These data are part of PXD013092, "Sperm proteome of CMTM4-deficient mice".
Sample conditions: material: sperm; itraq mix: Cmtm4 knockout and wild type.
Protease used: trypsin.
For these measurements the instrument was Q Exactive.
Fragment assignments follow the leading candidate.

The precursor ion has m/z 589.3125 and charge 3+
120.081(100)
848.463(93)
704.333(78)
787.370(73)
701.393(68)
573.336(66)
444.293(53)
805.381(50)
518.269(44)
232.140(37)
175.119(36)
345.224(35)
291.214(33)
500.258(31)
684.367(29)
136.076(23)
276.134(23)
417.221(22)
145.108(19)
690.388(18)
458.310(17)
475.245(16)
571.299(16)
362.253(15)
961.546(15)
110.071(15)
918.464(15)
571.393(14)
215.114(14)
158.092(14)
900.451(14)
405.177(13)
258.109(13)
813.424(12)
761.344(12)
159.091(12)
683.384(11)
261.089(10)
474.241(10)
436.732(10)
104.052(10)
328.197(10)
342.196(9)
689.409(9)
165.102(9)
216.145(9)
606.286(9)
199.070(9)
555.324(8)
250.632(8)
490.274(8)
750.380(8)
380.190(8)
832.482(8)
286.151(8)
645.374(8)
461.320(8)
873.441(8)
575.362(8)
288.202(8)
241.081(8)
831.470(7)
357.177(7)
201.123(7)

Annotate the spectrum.
175.119 → y_1 +R
232.140 → y_2 +G
345.224 → y_3 +L
444.293 → y_4 +V
573.336 → y_5 +E
701.393 → y_6 +Q
848.463 → y_7 +F
961.546 → y_8 +L
216.145 → b_1 +(itraq4)-A
417.221 → b_3 +SN
518.269 → b_4 +T
704.333 → b_6 +AD
805.381 → b_7 +T
918.464 → b_8 +L
158.092 → y_1-NH3
215.114 → y_2-NH3
328.197 → y_3-NH3
555.324 → y_5-H2O
683.384 → y_6-H2O
684.367 → y_6-NH3
342.196 → y_6-H2O++
500.258 → b_4-H2O
571.299 → b_5-H2O
787.370 → b_7-H2O
900.451 → b_8-H2O
490.274 → a_4
258.109 → internal QE
276.134 → internal FQ
357.177 → internal QEV
405.177 → internal FQE
120.081 → imm. F
145.108 → tag ion

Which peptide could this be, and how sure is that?
(itraq4)-ASNTADTLFQEVLGR
Chance of being right: 99%
Not ruled out: none

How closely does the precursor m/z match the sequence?
Theoretical m/z = 589.3115, thus error = +1.6 ppm.

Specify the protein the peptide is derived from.
Exocyst complex component 2 (Exoc2, Q9D4H1), residues 249 to 263.

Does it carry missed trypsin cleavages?
No missed sites.

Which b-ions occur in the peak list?
b1, b3, b4, b6, b7 and b8.